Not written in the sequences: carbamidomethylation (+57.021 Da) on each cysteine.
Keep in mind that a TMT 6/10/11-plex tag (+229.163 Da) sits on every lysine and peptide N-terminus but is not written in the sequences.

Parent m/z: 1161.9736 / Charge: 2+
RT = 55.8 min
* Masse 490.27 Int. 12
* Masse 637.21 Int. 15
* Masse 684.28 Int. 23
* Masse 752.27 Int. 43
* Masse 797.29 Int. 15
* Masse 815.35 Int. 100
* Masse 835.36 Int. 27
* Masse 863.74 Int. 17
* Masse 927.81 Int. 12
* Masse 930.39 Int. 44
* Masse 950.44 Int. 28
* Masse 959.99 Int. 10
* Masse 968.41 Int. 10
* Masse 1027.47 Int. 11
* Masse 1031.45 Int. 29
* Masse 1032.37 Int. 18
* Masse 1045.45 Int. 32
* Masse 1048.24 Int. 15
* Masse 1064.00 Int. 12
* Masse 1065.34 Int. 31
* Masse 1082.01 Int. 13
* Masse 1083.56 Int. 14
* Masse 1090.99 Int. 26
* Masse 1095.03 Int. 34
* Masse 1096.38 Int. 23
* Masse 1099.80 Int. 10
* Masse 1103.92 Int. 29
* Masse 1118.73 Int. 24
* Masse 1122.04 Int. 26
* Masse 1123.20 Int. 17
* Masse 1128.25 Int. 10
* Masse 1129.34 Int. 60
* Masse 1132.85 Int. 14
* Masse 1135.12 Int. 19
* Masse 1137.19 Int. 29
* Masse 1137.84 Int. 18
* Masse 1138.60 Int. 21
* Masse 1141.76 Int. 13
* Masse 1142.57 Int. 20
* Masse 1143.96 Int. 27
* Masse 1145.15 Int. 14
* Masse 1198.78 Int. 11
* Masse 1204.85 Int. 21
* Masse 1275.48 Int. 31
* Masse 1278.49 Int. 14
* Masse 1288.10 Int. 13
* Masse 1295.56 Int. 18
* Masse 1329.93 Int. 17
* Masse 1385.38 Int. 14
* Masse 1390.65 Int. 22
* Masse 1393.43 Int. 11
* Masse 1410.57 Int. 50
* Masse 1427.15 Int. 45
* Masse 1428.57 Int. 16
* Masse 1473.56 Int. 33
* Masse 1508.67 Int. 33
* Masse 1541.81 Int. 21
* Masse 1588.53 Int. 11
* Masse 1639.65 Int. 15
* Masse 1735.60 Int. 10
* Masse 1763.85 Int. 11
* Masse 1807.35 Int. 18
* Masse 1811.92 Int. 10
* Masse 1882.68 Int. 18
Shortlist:
1. IFFDT[+79.9663]DDDDDMPHSTSR	secure, 99%
Mods: phosphorylation on T5; Calculated mass: 2321.9351 Da; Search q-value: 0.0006; Source protein: E3 ubiquitin-protein ligase Praja-1 (PJA1, Q8NG27); Location: 273-289; Organism: Homo sapiens; Precursor neutral mass: 2321.933 Da; Order not fixed by the main ion series: I1-F2, F3-D4, P12-R17
Explained peaks:
ion	m/z
y6	684.28
y7	815.35
y8	930.39
y9	1045.45
y11	1275.48
y12	1390.65
b2	490.27
b4	752.27
b8	1278.49
b9	1393.43
b10	1508.67
b11	1639.65
y7-H2O	797.29
y13-H3PO4	1473.56
y14-H3PO4	1588.53
y15-H3PO4	1735.60
y16-H3PO4	1882.68
b5-H3PO4	835.36
b6-H3PO4	950.44
b9-H3PO4	1295.56
b10-H3PO4	1410.57
b15++ or b6-NH3	1031.45

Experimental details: Origin (species): Homo sapiens. Experimental condition: strain: HEK293T; material: cells; extract: phosphopeptide enrichment (Fe-NTA); fraction: 6. Enzyme used for proteolysis: trypsin. Data were collected with CID fragmentation on Orbitrap Fusion Lumos. The fragment scans are low resolution (about ±0.5 m/z).